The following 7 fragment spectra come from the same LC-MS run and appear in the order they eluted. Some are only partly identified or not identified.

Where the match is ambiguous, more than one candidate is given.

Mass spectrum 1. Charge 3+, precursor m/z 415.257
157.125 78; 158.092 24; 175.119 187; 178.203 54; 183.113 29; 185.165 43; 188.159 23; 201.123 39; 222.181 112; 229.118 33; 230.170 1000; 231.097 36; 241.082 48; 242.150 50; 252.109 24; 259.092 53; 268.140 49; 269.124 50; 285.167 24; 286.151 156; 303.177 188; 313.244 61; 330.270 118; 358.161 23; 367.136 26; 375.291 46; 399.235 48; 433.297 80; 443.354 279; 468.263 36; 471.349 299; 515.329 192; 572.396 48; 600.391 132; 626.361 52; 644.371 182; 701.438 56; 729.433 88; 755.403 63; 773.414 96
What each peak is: 230.170 = tag ion, 471.349 = b2, 443.354 = a2, 515.329 = y4, 303.177 = y2, 175.119 = y1, 644.371 = y5, 286.151 = y2-NH3, 600.391 = b3, 330.270 = a1, 773.414 = y6, 729.433 = b4, 755.403 = y6-H2O, 701.438 = a4, 259.092 = int. EE, 626.361 = y5-H2O, 242.150 = int. IQ, 241.082 = int. EE-H2O, 572.396 = a3, 399.235 = y3-NH3, 201.123 = int. EV-CO, 231.097 = int. EE-CO, 229.118 = int. EV, 285.167 = y2-H2O, 158.092 = y1-NH3, 358.161 = int. EEV
Proposed sequence: K[TMT6plex]IEEVIQR (80%); else [TMT6plex]-KIEEVIQR (5%)
The site of the modification is ambiguous.
Taxon: Mus musculus

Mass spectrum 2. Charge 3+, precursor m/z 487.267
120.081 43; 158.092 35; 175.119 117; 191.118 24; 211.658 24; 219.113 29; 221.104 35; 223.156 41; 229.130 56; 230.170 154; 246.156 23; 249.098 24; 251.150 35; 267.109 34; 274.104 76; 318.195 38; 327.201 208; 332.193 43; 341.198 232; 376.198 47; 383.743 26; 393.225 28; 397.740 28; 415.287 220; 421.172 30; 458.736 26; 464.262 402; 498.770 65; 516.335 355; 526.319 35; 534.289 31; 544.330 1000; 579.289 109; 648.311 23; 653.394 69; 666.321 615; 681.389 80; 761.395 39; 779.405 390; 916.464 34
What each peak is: 544.330 = b3, 666.321 = y6, 464.262 = y4, 779.405 = y7, 516.335 = a3, 341.198 = b4^2+, 415.287 = b2, 230.170 = tag ion, 175.119 = y1, 579.289 = y5, 681.389 = b4, 274.104 = int. SDA, 653.394 = a4, 498.770 = b7^2+, 229.130 = y2-NH3, 376.198 = y3-NH3, 120.081 = Imm-F, 332.193 = b4-H2O^2+, 223.156 = int. HL-CO, 761.395 = y7-H2O, 526.319 = b3-H2O, 251.150 = int. HL, 158.092 = y1-NH3, 267.109 = int. EH, 916.464 = y8, 534.289 = b8^2+, 421.172 = int. SDAF, 219.113 = int. AF, 397.740 = b5^2+, 393.225 = y3, 458.736 = y8^2+, 249.098 = int. EH-H2O, 191.118 = int. AF-CO, 246.156 = y2, 648.311 = y6-H2O
Proposed sequence: K[TMT6plex]GEHLSDAFAR (85%); else [TMT6plex]-KGEHLSDAFAR (15%)
The site of the modification is ambiguous.
Mods: a TMT 6/10/11-plex tag on K1
Taxon: Mus musculus

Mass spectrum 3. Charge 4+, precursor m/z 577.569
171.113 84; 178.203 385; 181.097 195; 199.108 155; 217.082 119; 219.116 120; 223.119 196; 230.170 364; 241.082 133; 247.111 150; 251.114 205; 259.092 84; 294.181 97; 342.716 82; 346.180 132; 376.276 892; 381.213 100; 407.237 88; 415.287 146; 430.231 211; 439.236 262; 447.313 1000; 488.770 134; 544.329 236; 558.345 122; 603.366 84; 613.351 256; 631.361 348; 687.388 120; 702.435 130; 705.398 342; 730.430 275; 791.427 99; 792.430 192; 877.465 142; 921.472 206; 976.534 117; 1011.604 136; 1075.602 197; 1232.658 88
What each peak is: 447.313 = y2, 376.276 = y1, 230.170 = tag ion, 631.361 = b4, 705.398 = y4, 730.430 = b5, 439.236 = b6^2+, 613.351 = b4-H2O, 544.329 = b3, 430.231 = b6-H2O^2+, 921.472 = y6, 1075.602 = b8, 181.097 = int. PT-H2O, 199.108 = int. PT, 247.111 = int. VM[Oxidation], 415.287 = b2, 877.465 = b6, 1011.604 = b8-CH4SO, 488.770 = b7^2+, 241.082 = int. EE-H2O, 346.180 = int. VM[Oxidation]V, 702.435 = a5, 558.345 = y3-H2O, 687.388 = y4-H2O, 219.116 = int. VM[Oxidation]-CO, 217.082 = int. ES, 976.534 = b7, 1232.658 = y9, 171.113 = int. PT-CO, 259.092 = int. EE, 603.366 = a4
Proposed sequence: K[TMT6plex]GESVM[Oxidation]VVPTLSEEEAK[TMT6plex] (98%)
Mods: a TMT 6/10/11-plex tag on K1, oxidation on M6 and a TMT 6/10/11-plex tag on K17
Taxon: Mus musculus

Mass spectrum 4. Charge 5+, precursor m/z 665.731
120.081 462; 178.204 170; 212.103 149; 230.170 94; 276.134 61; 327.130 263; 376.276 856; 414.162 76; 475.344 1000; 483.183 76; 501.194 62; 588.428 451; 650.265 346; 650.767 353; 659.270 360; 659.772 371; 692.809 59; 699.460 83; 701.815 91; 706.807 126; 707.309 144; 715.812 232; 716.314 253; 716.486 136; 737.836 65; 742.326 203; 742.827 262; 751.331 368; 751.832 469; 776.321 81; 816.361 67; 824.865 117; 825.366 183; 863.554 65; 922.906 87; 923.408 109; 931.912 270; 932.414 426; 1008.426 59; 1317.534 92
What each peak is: 475.344 = y2, 376.276 = y1, 751.832 = b13^2+ isotope, 120.081 = Imm-F, 588.428 = y3, 932.414 = b16^2+ isotope, 659.772 = b11^2+ isotope, 751.331 = b13^2+, 659.270 = b11^2+, 650.767 = b11-H2O^2+ isotope, 650.265 = b11-H2O^2+, 931.912 = b16^2+, 327.130 = int. PND, 742.827 = b13-H2O^2+ isotope, 716.314 = b12^2+ isotope, 715.812 = b12^2+, 742.326 = b13-H2O^2+, 825.366 = b14^2+ isotope, 212.103 = int. PN, 707.309 = b12-H2O^2+ isotope, 716.486 = y4, 706.807 = b12-H2O^2+, 824.865 = b14^2+, 923.408 = b16-NH3^2+, 230.170 = tag ion, 1317.534 = b11, 922.906 = b16-H2O^2+, 699.460 = y4-NH3, 414.162 = int. PNDS, 863.554 = y5, 501.194 = int. PNDSS, 276.134 = int. FQ, 1008.426 = b8
Proposed sequence: ETEYDVRDHGDLAFVDVPNDSSFQIVK[TMT6plex] (90%)
Mods: a TMT 6/10/11-plex tag on K27
Taxon: Mus musculus

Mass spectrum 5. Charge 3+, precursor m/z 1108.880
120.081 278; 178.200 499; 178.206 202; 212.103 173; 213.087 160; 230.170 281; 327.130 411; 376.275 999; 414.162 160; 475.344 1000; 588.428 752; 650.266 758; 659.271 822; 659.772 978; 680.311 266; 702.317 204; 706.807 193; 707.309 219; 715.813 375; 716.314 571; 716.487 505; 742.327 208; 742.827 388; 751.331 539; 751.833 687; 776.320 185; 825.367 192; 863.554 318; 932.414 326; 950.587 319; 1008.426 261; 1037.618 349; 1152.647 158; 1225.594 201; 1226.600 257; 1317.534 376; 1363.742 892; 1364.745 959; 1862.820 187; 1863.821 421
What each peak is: 475.344 = y2, 376.275 = y1, 659.772 = b11^2+ isotope, 1364.745 = y10 isotope, 1363.742 = y10, 659.271 = b11^2+, 650.266 = b11-H2O^2+, 588.428 = y3, 751.833 = b13^2+ isotope, 716.314 = b12^2+ isotope, 751.331 = b13^2+, 716.487 = y4, 327.130 = int. PND, 1317.534 = b11, 715.813 = b12^2+, 1037.618 = y7, 950.587 = y6, 863.554 = y5, 230.170 = tag ion, 120.081 = Imm-F, 1008.426 = b8, 707.309 = b12-H2O^2+ isotope, 742.327 = b13-H2O^2+, 706.807 = b12-H2O^2+, 1862.820 = b16, 212.103 = int. PN, 414.162 = int. PNDS, 213.087 = b2-H2O, 1152.647 = y8
Proposed sequence: ETEYDVRDHGDLAFVDVPNDSSFQIVK[TMT6plex] (98%)
Mods: a TMT 6/10/11-plex tag on K27
Taxon: Mus musculus

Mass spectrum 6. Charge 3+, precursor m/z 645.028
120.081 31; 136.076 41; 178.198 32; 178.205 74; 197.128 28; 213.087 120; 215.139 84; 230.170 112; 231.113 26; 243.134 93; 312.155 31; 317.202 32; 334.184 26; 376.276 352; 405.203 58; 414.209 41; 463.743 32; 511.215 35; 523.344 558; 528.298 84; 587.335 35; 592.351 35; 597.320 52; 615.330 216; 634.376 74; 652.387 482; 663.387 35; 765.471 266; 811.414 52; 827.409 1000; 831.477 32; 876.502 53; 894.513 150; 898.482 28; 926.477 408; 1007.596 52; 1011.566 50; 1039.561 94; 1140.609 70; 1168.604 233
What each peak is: 827.409 = b6, 523.344 = y2, 652.387 = y3, 926.477 = b7, 376.276 = y1, 765.471 = y4, 1168.604 = b9, 615.330 = b4, 894.513 = y5, 213.087 = int. PD, 230.170 = tag ion, 1039.561 = b8, 243.134 = int. LE, 528.298 = b3, 215.139 = int. LE-CO, 634.376 = y3-H2O, 1140.609 = a9, 876.502 = y5-H2O, 597.320 = b4-H2O, 1007.596 = y6, 1011.566 = a8, 587.335 = a4, 120.081 = Imm-F, 312.155 = int. PDV, 898.482 = a7
Proposed sequence: [TMT6plex]-AP[Oxidation]NSPDVLEIEFK[TMT6plex] (55%)

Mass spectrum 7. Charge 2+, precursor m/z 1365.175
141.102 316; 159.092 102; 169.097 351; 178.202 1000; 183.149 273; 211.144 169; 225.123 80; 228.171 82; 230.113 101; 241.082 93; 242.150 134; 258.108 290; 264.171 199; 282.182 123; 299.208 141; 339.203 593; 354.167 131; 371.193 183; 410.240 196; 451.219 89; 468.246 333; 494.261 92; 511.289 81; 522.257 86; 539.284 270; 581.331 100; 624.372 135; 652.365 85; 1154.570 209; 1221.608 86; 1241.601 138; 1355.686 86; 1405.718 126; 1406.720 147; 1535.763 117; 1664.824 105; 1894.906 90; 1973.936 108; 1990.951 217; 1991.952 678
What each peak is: 339.203 = int. PLQ, 169.097 = b2, 468.246 = int. PLQE, 141.102 = a2, 539.284 = b5, 1990.951 = y17, 264.171 = b3-H2O, 410.240 = b4, 371.193 = int. LQE, 1406.720 = y12 isotope, 624.372 = a6, 1405.718 = y12, 282.182 = b3, 1973.936 = y17-NH3, 159.092 = Imm-W, 581.331 = int. PLQEL, 1221.608 = y10, 522.257 = b5-NH3, 652.365 = b6, 511.289 = a5
Proposed sequence: APLQELSPTEEEALRLDFSNNGWL (90%)
Mods: none
Taxon: Mus musculus

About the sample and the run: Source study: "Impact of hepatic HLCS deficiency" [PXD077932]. The biological material was derived from Mus musculus. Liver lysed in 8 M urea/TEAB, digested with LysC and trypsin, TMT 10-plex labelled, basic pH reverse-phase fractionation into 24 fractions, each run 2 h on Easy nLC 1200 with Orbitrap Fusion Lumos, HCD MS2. Recorded for this sample: run type: fraction series; material: liver; genotype: Hlcs floxed; time: 24 h fasted; tmt mix: eGFP-injected control and iCre-injected Hlcs liver knockout; fraction: 18. The protease here was trypsin. The measurements used Orbitrap Fusion Lumos as the mass spectrometer and HCD for fragmentation.